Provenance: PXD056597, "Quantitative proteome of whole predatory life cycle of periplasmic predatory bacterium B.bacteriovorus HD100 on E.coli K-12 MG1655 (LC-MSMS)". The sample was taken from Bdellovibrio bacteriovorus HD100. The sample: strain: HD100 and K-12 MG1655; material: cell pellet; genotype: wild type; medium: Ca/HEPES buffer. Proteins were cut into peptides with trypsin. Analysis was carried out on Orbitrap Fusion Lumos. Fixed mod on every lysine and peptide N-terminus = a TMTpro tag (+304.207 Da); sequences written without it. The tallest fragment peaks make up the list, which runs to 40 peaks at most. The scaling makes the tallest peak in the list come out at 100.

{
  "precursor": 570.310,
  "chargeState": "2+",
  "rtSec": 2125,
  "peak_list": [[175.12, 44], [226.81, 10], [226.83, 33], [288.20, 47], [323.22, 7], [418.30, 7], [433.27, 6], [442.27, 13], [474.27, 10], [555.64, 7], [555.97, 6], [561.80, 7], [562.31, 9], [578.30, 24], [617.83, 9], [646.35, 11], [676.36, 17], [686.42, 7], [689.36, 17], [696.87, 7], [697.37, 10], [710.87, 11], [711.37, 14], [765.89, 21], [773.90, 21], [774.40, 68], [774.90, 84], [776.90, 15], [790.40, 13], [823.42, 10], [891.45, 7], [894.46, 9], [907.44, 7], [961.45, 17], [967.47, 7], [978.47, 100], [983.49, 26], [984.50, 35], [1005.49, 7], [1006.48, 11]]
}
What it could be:
  QENFAAR (secure)
PTMs: only the fixed ones
Calculated mass: 1138.6056 Da
Backbone bonds with an ion: 6 of 6
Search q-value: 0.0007
Neutral mass: 1138.605 Da
Assigned peaks:
175.12: y1
578.30: y5
676.36: b3
823.42: b4
894.46: b5
562.31: b2
561.80: p-17^2
433.27: b1